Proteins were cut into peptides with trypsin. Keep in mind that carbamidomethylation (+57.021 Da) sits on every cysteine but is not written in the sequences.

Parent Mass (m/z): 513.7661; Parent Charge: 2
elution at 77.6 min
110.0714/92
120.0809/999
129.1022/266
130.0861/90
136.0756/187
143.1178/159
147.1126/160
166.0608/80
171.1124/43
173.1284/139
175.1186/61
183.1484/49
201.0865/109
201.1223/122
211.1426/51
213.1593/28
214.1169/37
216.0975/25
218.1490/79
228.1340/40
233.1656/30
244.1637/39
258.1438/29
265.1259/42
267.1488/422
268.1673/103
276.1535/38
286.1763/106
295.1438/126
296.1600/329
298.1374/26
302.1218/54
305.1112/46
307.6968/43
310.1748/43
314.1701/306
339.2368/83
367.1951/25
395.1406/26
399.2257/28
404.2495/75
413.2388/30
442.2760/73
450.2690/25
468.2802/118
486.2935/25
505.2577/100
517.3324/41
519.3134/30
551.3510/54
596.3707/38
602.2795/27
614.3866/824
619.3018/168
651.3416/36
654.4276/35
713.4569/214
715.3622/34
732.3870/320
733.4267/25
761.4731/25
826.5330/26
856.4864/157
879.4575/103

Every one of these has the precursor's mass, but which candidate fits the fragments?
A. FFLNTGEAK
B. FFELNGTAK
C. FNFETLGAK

Candidate A, FFLNTGEAK. Totals of matched b and y ions: 7 for A, 5 for B and 3 for C.

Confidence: near certain
Matched peaks: 120.0809 imm F, 267.1488 a2, 732.3870 y7, 129.1022 y1-H2O, 619.3018 y6, 147.1126 y1, 295.1438 b2, 201.1223 y2-NH3, 879.4575 y8, 505.2577 y5, 130.0861 y1-NH3, 218.1490 y2, 715.3622 y7-NH3, 602.2795 y6-NH3